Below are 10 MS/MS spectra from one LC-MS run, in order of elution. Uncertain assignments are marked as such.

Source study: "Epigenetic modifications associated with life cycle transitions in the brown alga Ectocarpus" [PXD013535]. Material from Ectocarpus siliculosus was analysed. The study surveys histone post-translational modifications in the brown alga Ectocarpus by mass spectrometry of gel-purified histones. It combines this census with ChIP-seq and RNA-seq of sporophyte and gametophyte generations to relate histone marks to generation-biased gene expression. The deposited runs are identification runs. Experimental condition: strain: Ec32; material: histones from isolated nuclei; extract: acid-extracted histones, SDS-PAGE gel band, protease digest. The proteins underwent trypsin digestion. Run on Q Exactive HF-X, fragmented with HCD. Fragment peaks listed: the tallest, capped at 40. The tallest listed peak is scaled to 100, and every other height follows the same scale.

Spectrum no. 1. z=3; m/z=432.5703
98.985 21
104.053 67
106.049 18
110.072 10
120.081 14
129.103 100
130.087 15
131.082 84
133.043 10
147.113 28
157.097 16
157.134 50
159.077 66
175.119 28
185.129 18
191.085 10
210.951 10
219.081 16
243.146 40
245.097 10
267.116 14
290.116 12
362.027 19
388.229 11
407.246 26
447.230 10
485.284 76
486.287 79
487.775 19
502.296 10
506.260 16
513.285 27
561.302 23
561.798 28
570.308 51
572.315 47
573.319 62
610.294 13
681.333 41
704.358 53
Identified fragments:
147.113 y1 +K
407.246 y6(2+)
513.285 y8(2+) +PD
570.308 y9(2+) +N
157.097 b2 +GV
130.087 y1-NH3
561.302 y9-H2O(2+)
561.798 y9-NH3(2+)
129.103 a2
243.146 a3
Putative peptide: GVNPDRRPWAK (90%)
Modifications: none
Explained intensity: 28%
Stretches of unproven order: G1-V2, P4-D5, R6-A10

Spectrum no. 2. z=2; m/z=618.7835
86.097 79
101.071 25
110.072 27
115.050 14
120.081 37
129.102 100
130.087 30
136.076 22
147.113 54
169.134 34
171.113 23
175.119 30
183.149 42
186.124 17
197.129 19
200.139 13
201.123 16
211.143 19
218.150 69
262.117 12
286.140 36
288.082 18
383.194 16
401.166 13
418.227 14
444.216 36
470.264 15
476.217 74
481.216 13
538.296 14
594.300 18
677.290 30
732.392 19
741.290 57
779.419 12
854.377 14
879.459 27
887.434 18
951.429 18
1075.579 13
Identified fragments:
147.113 y1 +K
741.290 y6
854.377 y7 +I
951.429 y8 +P
476.217 y8(2+)
171.113 b2 +LG
286.140 b3 +D
383.194 b4 +P
129.102 y1-H2O
130.087 y1-NH3
677.290 y6-CH4SO
887.434 y8-CH4SO
444.216 y8-CH4SO(2+)
86.097 L/I immonium
101.071 Q immonium
Putative peptide: LGDPIGQM[+15.9949]M[+15.9949]DK (99%)
Modifications: oxidation on M8 and oxidation on M9
Explained intensity: 53%
Stretches of unproven order: L1-G2, G6-D10
Probably co-isolated: GGQTHLGKPVFNTVAEAK, charge 3, m/z 618.67; its peaks: b2 115.050, y2 218.150, y4 418.227, b5 481.216, b6 594.300, y7 732.392, b8 779.419, y8 879.459, y10 1075.579

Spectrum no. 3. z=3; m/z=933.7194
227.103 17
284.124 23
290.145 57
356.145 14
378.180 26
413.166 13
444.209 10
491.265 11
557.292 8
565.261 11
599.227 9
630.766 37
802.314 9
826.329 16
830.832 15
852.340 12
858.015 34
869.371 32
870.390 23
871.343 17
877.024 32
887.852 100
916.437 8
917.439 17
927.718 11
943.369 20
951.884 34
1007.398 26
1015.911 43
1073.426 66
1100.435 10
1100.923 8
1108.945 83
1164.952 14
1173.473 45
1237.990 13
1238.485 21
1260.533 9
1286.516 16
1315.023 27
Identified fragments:
290.145 y2 +DR
826.329 y7
1260.533 y10 +YRD
630.766 y10(2+)
802.314 y14(2+)
830.832 y15(2+) +G
887.852 y17(2+) +GG
951.884 y18(2+) +Q
1015.911 y19(2+) +Q
1073.426 y20(2+) +D
1108.945 y21(2+) +A
1173.473 y22(2+) +E
1237.990 y23(2+) +E
1286.516 y24(2+) +P
858.015 y24(3+)
1315.023 y25(2+) +G
877.024 y25(3+)
943.369 y18-NH3(2+)
1007.398 y19-NH3(2+)
1100.435 y21-NH3(2+)
1164.952 y22-NH3(2+)
565.261 b6-H2O
927.718 prec-H2O(3+)
227.103 PE internal
284.124 GPE internal
356.145 PEE internal
413.166 GPEE internal
1238.485 y23(2+)+i
Putative peptide: GLGPEEADQQGGGGGNDYRDSNGYDDR (99%)
Modifications: none
Explained intensity: 82%
Stretches of unproven order: G1-L2, G14-D17, Y18-D20, S21-D25, D26-R27

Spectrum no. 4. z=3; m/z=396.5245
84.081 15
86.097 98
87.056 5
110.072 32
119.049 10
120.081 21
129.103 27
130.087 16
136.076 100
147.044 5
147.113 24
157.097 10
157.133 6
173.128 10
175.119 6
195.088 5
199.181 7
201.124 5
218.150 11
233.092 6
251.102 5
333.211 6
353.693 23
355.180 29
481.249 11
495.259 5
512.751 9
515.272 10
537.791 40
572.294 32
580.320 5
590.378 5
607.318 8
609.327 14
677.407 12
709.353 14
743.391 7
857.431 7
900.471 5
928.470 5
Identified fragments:
175.119 y1 +R
515.272 y4 +PWG
572.294 y5 +G
709.353 y6 +H
355.180 y6(2+)
512.751 y9(2+) +DSI
251.102 a2
173.128 SI-CO internal
195.088 HG internal
201.124 SI internal
86.097 L/I immonium
110.072 H immonium
136.076 Y immonium
Putative peptide: YDSIHGPWGR (98%)
Modifications: none
Explained intensity: 53%
Stretches of unproven order: D2-I4, P7-G9

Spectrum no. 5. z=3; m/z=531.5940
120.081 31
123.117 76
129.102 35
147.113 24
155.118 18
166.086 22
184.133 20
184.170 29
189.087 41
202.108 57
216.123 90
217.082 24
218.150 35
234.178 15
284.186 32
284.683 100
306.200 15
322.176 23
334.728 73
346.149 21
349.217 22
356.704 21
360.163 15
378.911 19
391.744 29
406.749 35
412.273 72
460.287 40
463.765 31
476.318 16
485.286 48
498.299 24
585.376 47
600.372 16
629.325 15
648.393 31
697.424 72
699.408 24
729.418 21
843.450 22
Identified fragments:
147.113 y1 +K
600.372 y5
697.424 y6 +P
349.217 y6(2+)
217.082 b2 +SE
129.102 y1-H2O
629.325 y11-H2O(2+)
189.087 a2
120.081 F immonium
Putative peptide: SETGFC[+57.0215]VDPPDLKK (90%)
Modifications: carbamidomethylation on C6
Explained intensity: 20%
Stretches of unproven order: S1-E2, T3-D8, P10-K13

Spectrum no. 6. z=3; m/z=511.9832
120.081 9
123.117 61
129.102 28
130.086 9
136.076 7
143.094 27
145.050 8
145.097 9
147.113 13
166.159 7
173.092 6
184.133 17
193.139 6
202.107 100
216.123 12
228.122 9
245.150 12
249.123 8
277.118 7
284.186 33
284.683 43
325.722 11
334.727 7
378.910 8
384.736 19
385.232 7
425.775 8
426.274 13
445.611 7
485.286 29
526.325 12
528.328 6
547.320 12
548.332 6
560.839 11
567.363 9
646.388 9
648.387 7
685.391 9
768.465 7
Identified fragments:
147.113 y1 +K
560.839 y10(2+)
173.092 b2 +AT
648.387 b6
129.102 y1-H2O
130.086 y1-NH3
145.097 a2
Putative peptide: ATLKPHIDTLLALK (90%)
Modifications: none
Explained intensity: 13%
Stretches of unproven order: A1-T2, L3-K4, P5-H6, I7-L13

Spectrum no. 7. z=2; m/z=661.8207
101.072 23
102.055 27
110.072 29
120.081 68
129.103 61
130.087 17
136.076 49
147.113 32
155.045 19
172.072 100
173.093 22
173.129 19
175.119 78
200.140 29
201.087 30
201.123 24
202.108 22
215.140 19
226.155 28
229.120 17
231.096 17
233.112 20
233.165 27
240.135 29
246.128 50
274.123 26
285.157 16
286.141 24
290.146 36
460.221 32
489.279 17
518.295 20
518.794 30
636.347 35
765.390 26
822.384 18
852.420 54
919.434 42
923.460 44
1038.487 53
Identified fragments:
175.119 y1 +R
489.279 y4 +SNL
636.347 y5 +F
765.390 y6 +E
852.420 y7 +S
923.460 y8 +A
1038.487 y9 +D
172.072 b2 +GN
285.157 b3 +L
155.045 b2-NH3
102.055 E immonium
120.081 F immonium
Putative peptide: GNLDASEFSNLR (99%)
Modifications: none
Explained intensity: 40%
Stretches of unproven order: G1-N2, S9-L11

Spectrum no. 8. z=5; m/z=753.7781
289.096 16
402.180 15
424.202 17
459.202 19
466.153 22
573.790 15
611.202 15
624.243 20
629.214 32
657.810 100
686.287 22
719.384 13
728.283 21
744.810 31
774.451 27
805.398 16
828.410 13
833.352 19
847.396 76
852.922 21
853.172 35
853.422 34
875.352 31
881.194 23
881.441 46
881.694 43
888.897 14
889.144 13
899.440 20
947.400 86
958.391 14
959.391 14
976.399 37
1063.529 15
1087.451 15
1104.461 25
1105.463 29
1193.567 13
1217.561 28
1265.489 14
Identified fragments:
719.384 y14(2+)
805.398 y16(2+) +GD
899.440 y18(2+) +ST
1063.529 y22(2+)
847.396 y17-NH3(2+)
Putative peptide: GWIVQRPNTDTNKEAGTVSTGDYGRGDSAGLFVAPK (60%)

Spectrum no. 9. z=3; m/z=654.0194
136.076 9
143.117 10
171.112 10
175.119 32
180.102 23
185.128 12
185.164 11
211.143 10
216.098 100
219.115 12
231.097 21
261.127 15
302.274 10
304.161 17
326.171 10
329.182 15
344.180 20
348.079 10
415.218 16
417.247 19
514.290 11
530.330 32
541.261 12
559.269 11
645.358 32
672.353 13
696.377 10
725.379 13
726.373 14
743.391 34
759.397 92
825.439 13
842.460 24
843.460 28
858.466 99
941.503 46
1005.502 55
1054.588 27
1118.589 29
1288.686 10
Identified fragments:
175.119 y1 +R
304.161 y2 +E
417.247 y3 +I
530.330 y4 +L
645.358 y5 +D
759.397 y6 +N
858.466 y7 +V
1005.502 y8 +M[+15.9949]
1118.589 y9 +I
1288.686 y11 +AV
216.098 b2 +TN
329.182 b3 +I
559.269 b5 +TE
672.353 b6 +I
743.391 b7 +A
842.460 b8 +V
941.503 y8-CH4SO
1054.588 y9-CH4SO
541.261 b5-H2O
725.379 b7-H2O
726.373 b7-NH3
825.439 b8-NH3
143.117 AV-CO internal
171.112 AV internal
185.128 IA internal
231.097 TE internal
261.127 IM[+15.9949] internal
326.171 ITE-H2O internal
344.180 ITE internal
415.218 TEIA internal
Putative peptide: TNITEIAVIM[+15.9949]VNDLIER (99%)
Modifications: oxidation on M10
Explained intensity: 86%
Stretches of unproven order: T1-N2, T4-E5

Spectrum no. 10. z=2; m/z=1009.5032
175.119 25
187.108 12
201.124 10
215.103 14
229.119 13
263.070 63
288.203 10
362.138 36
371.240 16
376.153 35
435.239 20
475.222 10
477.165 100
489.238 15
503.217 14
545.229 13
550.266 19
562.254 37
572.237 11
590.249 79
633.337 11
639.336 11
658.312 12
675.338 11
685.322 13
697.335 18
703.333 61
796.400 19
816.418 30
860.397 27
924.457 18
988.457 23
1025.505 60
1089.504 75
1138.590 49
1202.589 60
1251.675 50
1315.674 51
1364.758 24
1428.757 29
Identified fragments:
175.119 y1 +R
288.203 y2 +L
435.239 y3 +M[+15.9949]
550.266 y4 +D
697.335 y5 +F
860.397 y6 +Y
988.457 y7 +Q
1089.504 y8 +T
1202.589 y9 +L
1315.674 y10 +L
1428.757 y11 +L
215.103 b2 +DV
362.138 b3 +M[+15.9949]
477.165 b4 +D
590.249 b5 +L
703.333 b6 +L
816.418 b7 +L
371.240 y3-CH4SO
633.337 y5-CH4SO
796.400 y6-CH4SO
924.457 y7-CH4SO
1025.505 y8-CH4SO
1138.590 y9-CH4SO
1251.675 y10-CH4SO
1364.758 y11-CH4SO
572.237 b5-H2O
639.336 b6-CH4SO
685.322 b6-H2O
187.108 a2
562.254 a5
675.338 a6
201.124 DL-CO internal
229.119 DL internal
263.070 M[+15.9949]D internal
376.153 M[+15.9949]DL internal
475.222 VM[+15.9949]DL internal
489.238 M[+15.9949]DLL internal
Putative peptide: DVM[+15.9949]DLLLLTQYFDM[+15.9949]LR (99%)
Modifications: oxidation on M3 and oxidation on M14
Explained intensity: 97%
Stretches of unproven order: D1-V2